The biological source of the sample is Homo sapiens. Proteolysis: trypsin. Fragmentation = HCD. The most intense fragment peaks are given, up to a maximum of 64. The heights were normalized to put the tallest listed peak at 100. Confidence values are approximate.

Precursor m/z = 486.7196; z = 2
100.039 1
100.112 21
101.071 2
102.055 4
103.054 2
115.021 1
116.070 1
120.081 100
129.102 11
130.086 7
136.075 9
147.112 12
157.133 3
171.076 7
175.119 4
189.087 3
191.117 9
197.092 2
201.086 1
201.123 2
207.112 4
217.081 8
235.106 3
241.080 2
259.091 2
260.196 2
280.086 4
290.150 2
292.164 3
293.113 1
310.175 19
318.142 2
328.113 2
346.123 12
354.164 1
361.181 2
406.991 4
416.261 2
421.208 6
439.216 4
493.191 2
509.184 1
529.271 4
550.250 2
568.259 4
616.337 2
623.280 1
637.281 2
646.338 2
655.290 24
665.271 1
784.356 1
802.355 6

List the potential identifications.
(ac)-GAFSEEYK
ID confidence: very strong
Other candidates: n/a

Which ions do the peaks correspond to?
120.081 (immonium F) | 655.290 (y5) | 310.175 (y2) | 346.123 (internal-SEE) | 147.112 (y1) | 129.102 (y1-18) | 136.075 (immonium Y) | 217.081 (internal-SE) | 171.076 (b2) | 130.086 (y1-17) | 421.208 (y3-18) | 802.355 (y6) | 568.259 (y4) | 102.055 (immonium E) | 439.216 (y3) | 207.112 (internal-FS-28) | 235.106 (internal-FS) | 292.164 (y2-18) | 189.087 (internal-SE-28) | 241.080 (internal-EE-18) | 259.091 (internal-EE) | 550.250 (y4-18) | 493.191 (internal-FSEE) | 318.142 (b3) | 290.150 (a3) | 637.281 (y5-18) | 328.113 (internal-SEE-18) | 509.184 (internal-SEEY) | 100.039 (b1) | 293.113 (internal-EY)

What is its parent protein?
2',3'-cyclic-nucleotide 3'-phosphodiesterase (CNP, P09543), residues 94 to 101.

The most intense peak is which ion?
m/z 120.081 corresponds to immonium F, i.e. the immonium ion of phenylalanine.

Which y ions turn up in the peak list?
y1, y2, y3, y4, y5 and y6.